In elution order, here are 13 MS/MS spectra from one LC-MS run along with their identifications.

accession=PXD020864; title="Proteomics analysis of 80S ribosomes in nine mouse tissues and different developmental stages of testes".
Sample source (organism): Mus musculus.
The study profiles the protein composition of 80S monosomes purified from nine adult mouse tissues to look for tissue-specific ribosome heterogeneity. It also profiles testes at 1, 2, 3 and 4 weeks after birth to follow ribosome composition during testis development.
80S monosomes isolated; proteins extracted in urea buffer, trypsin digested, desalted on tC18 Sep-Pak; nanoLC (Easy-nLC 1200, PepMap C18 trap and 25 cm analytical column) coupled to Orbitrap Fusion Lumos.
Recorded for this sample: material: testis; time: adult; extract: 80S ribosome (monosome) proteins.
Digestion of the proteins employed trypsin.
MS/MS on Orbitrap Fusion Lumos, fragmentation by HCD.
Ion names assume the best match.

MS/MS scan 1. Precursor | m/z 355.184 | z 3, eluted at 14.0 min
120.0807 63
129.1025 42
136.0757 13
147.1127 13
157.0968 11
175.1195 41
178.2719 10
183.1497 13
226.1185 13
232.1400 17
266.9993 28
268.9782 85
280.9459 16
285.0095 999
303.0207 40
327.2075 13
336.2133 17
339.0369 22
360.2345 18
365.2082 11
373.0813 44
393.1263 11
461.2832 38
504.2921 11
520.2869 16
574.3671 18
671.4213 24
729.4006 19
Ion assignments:
| m/z | ion |
|---|---|
| 175.1195 | y1 |
| 327.2075 | y6-H2O++ |
| 336.2133 | y6++ |
| 360.2345 | y3 |
| 393.1263 | b3 |
| 461.2832 | y4 |
| 574.3671 | y5 |
| 671.4213 | y6 |
Best hit: C[Carbamidomethyl]TMPLTGKR - strong, 90%

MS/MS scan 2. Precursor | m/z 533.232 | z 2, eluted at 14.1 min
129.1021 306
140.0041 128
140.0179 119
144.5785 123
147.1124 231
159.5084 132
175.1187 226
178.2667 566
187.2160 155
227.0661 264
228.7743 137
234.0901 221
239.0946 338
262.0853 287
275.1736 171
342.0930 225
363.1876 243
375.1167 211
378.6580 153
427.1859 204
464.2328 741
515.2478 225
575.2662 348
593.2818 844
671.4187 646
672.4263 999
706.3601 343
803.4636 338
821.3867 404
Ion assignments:
| m/z | ion |
|---|---|
| 129.1021 | y1-H2O |
| 147.1124 | y1 |
| 227.0661 | b2-H2O |
| 342.0930 | b3-H2O |
| 363.1876 | y3 |
| 464.2328 | y4 |
| 575.2662 | y5-H2O |
| 593.2818 | y5 |
| 706.3601 | y6 |
| 821.3867 | y7 |
Best hit: EDDLETSEK - very strong, 99%

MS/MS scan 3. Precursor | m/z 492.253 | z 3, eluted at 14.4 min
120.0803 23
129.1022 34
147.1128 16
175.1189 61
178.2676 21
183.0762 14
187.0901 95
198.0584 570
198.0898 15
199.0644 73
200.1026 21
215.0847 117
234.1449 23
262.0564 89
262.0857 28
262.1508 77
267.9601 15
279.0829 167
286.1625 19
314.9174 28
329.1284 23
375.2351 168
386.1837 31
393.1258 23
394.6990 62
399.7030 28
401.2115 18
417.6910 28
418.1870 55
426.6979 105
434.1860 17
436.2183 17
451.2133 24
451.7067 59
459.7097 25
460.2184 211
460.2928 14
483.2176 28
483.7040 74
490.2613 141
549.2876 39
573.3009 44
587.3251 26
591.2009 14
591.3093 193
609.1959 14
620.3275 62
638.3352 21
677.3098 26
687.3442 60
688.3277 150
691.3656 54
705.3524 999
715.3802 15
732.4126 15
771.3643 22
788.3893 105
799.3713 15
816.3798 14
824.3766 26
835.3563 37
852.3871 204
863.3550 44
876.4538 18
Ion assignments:
| m/z | ion |
|---|---|
| 129.1022 | y1-H2O |
| 147.1128 | y1 |
| 183.0762 | b2-NH3 |
| 200.1026 | b2 |
| 234.1449 | y2 |
| 401.2115 | y8-H2O++ |
| 483.2176 | b5-NH3 |
| 549.2876 | y5 |
| 620.3275 | y6 |
| 638.3352 | y13++ |
| 691.3656 | y7 |
| 876.4538 | y9 |
Best hit: AQKDGVGQAASEVSK - strong, 90%
Probably mixed in: MM[Oxidation]NTDLSR, charge 2, m/z 492.22; its peaks: y1 175.1189, y2 262.1508, b2 279.0829, y3 375.2351, b3 393.1258, y4 490.2613, y5 591.3093, y6 705.3524, y7 852.3871

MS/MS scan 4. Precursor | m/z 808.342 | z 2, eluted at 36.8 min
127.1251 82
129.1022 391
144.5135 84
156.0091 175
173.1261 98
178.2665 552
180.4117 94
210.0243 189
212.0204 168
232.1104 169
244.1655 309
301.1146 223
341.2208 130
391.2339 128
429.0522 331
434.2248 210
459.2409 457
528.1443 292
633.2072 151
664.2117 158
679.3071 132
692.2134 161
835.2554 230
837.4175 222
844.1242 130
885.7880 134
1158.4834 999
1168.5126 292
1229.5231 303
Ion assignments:
| m/z | ion |
|---|---|
| 129.1022 | y1-H2O |
| 244.1655 | y2 |
| 301.1146 | b3 |
| 391.2339 | y3 |
| 837.4175 | y8 |
| 1168.5126 | y11 |
Best hit: GDQFGNC[Carbamidomethyl]GSSSQFPK - strong, 90%

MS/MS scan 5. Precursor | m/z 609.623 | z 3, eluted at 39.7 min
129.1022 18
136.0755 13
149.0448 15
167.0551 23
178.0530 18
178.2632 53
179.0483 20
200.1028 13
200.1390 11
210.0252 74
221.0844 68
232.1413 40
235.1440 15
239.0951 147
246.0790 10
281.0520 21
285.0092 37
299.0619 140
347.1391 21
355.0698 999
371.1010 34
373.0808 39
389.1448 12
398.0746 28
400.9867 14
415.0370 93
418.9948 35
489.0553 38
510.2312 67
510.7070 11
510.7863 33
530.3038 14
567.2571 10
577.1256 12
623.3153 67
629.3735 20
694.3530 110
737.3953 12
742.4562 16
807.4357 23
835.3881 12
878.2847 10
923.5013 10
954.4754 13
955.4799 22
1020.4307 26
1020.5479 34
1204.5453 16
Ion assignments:
| m/z | ion |
|---|---|
| 136.0755 | imm Y |
| 200.1390 | b2 |
| 232.1413 | y2 |
| 510.2312 | y4 |
| 567.2571 | b10++ |
| 623.3153 | y5 |
| 694.3530 | y6 |
| 807.4357 | y7 |
| 1020.4307 | b9 |
| 1204.5453 | b11 |
Best hit: AKKDDMDSEIAIYDGR - strong, 90%

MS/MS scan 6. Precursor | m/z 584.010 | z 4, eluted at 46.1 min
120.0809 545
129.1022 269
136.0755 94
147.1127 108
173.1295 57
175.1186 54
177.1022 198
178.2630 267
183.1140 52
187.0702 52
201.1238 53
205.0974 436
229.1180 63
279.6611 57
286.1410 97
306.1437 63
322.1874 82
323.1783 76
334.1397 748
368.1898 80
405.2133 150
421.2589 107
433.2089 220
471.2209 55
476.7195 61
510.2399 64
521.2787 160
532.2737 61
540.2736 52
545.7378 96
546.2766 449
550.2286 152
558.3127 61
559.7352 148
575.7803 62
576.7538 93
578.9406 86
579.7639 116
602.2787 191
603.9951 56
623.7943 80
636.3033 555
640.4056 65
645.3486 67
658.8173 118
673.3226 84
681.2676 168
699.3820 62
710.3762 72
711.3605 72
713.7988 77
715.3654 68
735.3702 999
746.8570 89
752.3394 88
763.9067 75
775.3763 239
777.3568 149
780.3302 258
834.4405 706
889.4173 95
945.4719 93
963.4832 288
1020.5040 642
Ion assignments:
| m/z | ion |
|---|---|
| 120.0809 | imm F |
| 136.0755 | imm Y |
| 175.1186 | y1 |
| 279.6611 | y4++ |
| 322.1874 | y2 |
| 323.1783 | y5++ |
| 421.2589 | y3 |
| 510.2399 | b8-H2O++ |
| 550.2286 | b4 |
| 558.3127 | y4 |
| 576.7538 | b9++ |
| 579.7639 | p-NH3++++ |
| 645.3486 | y5 |
| 681.2676 | b5 |
| 713.7988 | b11-H2O++ |
| 752.3394 | a6 |
| 777.3568 | y12++ |
| 780.3302 | b6 |
| 889.4173 | y7 |
Best hit: YRDDMVKEDYEDESHVFR - very strong, 99%

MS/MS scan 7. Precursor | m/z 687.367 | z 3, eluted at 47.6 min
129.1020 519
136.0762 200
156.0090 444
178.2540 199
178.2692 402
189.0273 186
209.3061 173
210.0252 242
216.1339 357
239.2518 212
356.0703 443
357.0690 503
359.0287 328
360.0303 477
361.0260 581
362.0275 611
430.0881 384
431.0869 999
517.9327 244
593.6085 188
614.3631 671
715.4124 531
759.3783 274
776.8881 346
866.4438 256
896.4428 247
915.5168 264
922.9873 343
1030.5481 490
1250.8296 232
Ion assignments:
| m/z | ion |
|---|---|
| 216.1339 | b2 |
| 614.3631 | y5 |
| 759.3783 | y14++ |
| 866.4438 | y16++ |
| 915.5168 | y8 |
| 922.9873 | y17++ |
| 1030.5481 | b10 |
Best hit: SKLTLDGDTVDSITPDKVR - strong, 90%

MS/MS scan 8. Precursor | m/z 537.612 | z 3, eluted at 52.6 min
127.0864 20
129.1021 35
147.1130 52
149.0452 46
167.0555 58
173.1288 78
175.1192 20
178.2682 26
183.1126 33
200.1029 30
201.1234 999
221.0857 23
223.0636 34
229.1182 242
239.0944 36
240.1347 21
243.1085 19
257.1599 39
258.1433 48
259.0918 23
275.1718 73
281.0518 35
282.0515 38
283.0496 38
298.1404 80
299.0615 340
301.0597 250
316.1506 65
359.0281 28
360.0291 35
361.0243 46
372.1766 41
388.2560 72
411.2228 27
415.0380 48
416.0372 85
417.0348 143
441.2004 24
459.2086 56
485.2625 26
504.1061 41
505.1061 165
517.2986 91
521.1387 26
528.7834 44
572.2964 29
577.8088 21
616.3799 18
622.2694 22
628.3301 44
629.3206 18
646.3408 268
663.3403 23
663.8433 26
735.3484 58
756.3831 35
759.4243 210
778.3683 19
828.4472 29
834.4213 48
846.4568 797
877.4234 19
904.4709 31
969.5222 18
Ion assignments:
| m/z | ion |
|---|---|
| 175.1192 | y1 |
| 577.8088 | y10++ |
| 616.3799 | y5 |
| 663.3403 | y12++ |
| 663.8433 | y12++ M+1 |
| 756.3831 | y13++ |
| 904.4709 | y8 |
Best hit: VWGNHLC[Carbamidomethyl]GATLLNR - strong, 90%
Probably mixed in: DLSLEEIQK, charge 2, m/z 537.79; its peaks: y1 147.1130, b2 229.1182, y2 275.1718, b3 316.1506, y3 388.2560, y4 517.2986, y5 646.3408, y6 759.4243, y7 846.4568

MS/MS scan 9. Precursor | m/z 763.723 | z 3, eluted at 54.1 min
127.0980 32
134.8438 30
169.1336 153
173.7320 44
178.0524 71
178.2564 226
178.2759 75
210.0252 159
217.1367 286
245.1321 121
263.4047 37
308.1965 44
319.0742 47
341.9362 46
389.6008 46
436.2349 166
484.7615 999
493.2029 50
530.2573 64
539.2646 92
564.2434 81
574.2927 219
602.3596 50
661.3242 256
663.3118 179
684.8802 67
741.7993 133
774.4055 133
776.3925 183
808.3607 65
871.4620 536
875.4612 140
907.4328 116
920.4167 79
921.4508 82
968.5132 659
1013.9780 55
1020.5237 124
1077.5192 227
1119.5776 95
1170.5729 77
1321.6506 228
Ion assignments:
| m/z | ion |
|---|---|
| 217.1367 | a2 |
| 245.1321 | b2 |
| 308.1965 | internal-PPL |
| 436.2349 | y8++ |
| 484.7615 | y9++ |
| 493.2029 | internal-PEEH |
| 564.2434 | internal-PEEHA |
| 574.2927 | y5 |
| 661.3242 | y6 |
| 663.3118 | internal-PEEHAV |
| 774.4055 | y7 |
| 808.3607 | b7 |
| 871.4620 | y8 |
| 907.4328 | b8 |
| 968.5132 | y9 |
| 1020.5237 | b9 |
| 1119.5776 | b10 |
| 1170.5729 | y11 |
| 1321.6506 | b12 |
Best hit: IMPEEHAVLVSDPPLSPTSNR - very strong, 99%

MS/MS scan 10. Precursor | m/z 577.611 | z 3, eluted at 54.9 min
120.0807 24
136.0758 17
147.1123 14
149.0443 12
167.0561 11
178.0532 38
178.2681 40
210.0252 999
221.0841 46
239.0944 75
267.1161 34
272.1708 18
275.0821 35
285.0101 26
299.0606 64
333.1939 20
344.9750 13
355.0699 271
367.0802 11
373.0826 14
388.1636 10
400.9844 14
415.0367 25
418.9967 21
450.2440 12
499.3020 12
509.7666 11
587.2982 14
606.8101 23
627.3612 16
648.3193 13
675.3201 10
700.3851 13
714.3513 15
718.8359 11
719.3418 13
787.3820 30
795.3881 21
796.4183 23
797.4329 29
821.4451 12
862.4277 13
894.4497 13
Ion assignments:
| m/z | ion |
|---|---|
| 120.0807 | imm F |
| 147.1123 | y1 |
| 275.0821 | b2 |
| 388.1636 | b3 |
| 450.2440 | y4 |
| 587.2982 | y5 |
| 606.8101 | y12++ |
| 700.3851 | y6 |
| 718.8359 | b14-NH3++ |
| 719.3418 | b14-NH3++ M+1 |
| 797.4329 | y7 |
Best hit: C[Carbamidomethyl]NIMGPGGFPIHTAMK - strong, 90%

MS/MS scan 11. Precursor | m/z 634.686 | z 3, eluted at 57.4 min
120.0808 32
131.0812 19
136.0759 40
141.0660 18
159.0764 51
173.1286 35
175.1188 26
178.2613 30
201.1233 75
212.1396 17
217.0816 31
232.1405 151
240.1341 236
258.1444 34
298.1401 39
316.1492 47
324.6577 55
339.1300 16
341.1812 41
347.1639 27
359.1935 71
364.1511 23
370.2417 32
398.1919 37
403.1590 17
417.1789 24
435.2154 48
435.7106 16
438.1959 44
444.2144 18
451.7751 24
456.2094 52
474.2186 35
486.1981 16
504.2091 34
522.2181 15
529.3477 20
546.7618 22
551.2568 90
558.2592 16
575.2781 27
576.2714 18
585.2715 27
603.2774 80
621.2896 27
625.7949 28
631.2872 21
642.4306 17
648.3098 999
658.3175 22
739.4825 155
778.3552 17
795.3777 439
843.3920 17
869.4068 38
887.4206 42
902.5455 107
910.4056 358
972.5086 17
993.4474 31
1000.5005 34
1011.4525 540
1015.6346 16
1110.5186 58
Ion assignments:
| m/z | ion |
|---|---|
| 120.0808 | b2-NH3++ |
| 136.0759 | imm Y |
| 175.1188 | y1 |
| 370.2417 | y6++ |
| 435.2154 | b8-H2O++ |
| 444.2144 | b8++ |
| 451.7751 | y7++ |
| 529.3477 | y4 |
| 642.4306 | y5 |
| 658.3175 | b6 |
| 739.4825 | y6 |
| 869.4068 | b8-H2O |
| 887.4206 | b8 |
| 902.5455 | y7 |
| 972.5086 | a9 |
| 1000.5005 | b9 |
| 1015.6346 | y8 |
Best hit: VRDGTEQTIYPIQIIR - strong, 90%
Probably mixed in: GTVTDFPGFDGR, charge 2, m/z 634.80; its peaks: b2 159.0764, y2 232.1405, b3 258.1444, b4 359.1935, b5 474.2186, y5 551.2568, b6 621.2896, y6 648.3098, y7 795.3777, y8 910.4056, y9 1011.4525, y10 1110.5186

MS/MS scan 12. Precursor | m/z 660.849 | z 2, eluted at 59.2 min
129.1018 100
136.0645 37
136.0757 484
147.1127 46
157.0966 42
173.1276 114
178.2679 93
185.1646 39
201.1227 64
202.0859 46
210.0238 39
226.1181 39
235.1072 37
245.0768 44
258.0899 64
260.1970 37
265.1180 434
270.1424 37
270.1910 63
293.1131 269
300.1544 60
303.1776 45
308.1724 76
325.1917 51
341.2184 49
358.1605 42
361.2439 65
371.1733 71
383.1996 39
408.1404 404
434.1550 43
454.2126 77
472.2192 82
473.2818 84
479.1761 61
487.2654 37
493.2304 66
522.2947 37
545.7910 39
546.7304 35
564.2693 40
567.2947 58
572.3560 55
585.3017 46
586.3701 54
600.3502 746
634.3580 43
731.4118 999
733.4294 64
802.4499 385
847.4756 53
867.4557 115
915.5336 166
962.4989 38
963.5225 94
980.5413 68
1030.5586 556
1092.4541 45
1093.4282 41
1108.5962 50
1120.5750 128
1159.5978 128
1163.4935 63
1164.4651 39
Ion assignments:
| m/z | ion |
|---|---|
| 173.1276 | a2 |
| 201.1227 | b2 |
| 270.1424 | b3-H2O |
| 303.1776 | y2 |
| 473.2818 | y4 |
| 586.3701 | y5 |
| 733.4294 | y6 |
| 847.4756 | y7 |
| 962.4989 | y8 |
| 1120.5750 | y10 |
Best hit: SLSADNFIGIQR - strong, 90%
Probably mixed in: YEDLAPC[Carbamidomethyl]ITLK, charge 2, m/z 661.83; its peaks: y1 147.1127, y2 260.1970, b2 293.1131, y3 361.2439, b3 408.1404, y5 634.3580, y6 731.4118, y7 802.4499, y8 915.5336, y9 1030.5586, y10 1159.5978

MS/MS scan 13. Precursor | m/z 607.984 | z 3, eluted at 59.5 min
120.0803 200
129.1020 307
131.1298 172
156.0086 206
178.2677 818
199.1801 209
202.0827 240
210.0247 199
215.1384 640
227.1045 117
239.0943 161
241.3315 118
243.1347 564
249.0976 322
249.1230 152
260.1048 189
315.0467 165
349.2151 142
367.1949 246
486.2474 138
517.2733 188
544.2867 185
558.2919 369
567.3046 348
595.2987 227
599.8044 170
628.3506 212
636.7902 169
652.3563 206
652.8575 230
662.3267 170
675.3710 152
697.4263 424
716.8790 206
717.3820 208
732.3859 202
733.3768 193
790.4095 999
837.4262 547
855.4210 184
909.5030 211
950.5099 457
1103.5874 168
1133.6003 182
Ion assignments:
| m/z | ion |
|---|---|
| 120.0803 | imm F |
| 129.1020 | y1-H2O |
| 215.1384 | a2 |
| 243.1347 | b2 |
| 652.3563 | y11++ |
| 652.8575 | y11++ M+1 |
| 662.3267 | y5 |
| 716.8790 | y12++ |
| 717.3820 | y12++ M+1 |
| 1103.5874 | y9 |
Best hit: LEFESLEALKQQQMK - strong, 90%